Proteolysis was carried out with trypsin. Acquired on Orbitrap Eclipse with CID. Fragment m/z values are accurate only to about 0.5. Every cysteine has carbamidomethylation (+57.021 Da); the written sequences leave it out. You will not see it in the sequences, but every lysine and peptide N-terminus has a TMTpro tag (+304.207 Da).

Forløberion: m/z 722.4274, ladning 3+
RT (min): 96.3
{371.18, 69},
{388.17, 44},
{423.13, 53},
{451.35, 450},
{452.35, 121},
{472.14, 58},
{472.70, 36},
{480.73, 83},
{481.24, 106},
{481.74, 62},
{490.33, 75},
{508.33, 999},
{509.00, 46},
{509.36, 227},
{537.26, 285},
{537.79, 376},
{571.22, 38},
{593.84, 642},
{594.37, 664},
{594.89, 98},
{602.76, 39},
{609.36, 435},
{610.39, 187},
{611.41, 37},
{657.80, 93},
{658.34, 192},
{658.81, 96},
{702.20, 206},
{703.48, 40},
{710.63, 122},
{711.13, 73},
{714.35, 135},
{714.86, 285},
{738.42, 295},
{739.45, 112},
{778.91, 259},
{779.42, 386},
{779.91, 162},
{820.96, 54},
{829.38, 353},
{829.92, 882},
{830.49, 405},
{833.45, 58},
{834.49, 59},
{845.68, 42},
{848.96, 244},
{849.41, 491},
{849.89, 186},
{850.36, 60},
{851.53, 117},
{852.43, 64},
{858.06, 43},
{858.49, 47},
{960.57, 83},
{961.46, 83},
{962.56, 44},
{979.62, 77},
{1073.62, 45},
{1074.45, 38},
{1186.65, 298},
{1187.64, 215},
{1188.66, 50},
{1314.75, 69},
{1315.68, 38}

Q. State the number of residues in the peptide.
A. Its length is 14 residues.

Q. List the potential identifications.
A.
* QAEVLDLIQLETGK [very high]

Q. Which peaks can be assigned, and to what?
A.
* 451.35 = y1+
* 508.33 = y2+
* 609.36 = y3+
* 738.42 = y4+
* 851.53 = y5+
* 979.62 = y6+
* 960.57 = b6+
* 480.73 = b6++
* 1073.62 = b7+
* 537.79 = b7++
* 1186.65 = b8+
* 593.84 = b8++
* 1314.75 = b9+
* 658.34 = b9++
* 714.86 = b10++
* 779.42 = b11++
* 829.92 = b12++
* 833.45 = y5-H2O+
* 834.49 = y5-NH3+
* 848.96 = b13-H2O++
* 452.35 = y1+ isotope
* 610.39 = y3+ isotope
* 739.45 = y4+ isotope
* 852.43 = y5+ isotope
* 1074.45 = b7+ isotope
* 1187.64 = b8+ isotope
* 1315.68 = b9+ isotope

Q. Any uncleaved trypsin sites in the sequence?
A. Missed sites: 0.